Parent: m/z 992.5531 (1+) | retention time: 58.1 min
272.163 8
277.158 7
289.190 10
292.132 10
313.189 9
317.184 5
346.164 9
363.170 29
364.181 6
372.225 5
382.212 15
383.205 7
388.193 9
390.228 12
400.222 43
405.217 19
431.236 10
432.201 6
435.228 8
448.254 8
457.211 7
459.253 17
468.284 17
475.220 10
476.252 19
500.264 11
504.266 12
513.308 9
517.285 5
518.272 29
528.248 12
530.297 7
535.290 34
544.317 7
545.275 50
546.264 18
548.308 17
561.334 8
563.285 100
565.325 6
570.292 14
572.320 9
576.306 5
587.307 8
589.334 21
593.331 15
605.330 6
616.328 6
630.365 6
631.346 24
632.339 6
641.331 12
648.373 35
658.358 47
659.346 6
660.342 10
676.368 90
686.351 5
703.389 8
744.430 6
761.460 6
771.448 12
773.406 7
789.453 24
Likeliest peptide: SLAQYLINA - almost certain, 99%
Mods: none
Elemental formula: C45H73N11O14
Mass error: +12.1 ppm
Share of listed intensity explained: 60%
Backbone bonds with an ion: 5 of 8
Order taken from the database: S1-A3, N8-A9
Fragment assignments: b3 = 272.16, int YL = 277.16, int QY = 292.13, int LAQ = 313.19, y3 = 317.18, int AQY = 363.17, a4 = 372.23, b4-H2O = 382.21, b4 = 400.22, int QYL = 405.22, int LAQY = 476.25, a5 = 535.29, b5-H2O = 545.28, b5-NH3 = 546.26, b5 = 563.29, y5-NH3 = 576.31, y5 = 593.33, a6 = 648.37, b6-H2O = 658.36, b6-NH3 = 659.35, b6 = 676.37, a7 = 761.46, b7-H2O = 771.45, b7 = 789.45

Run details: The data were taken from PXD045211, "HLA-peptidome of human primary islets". Sample organism: Homo sapiens. Protease digestion: not performed. The instrument used was timsTOF SCP.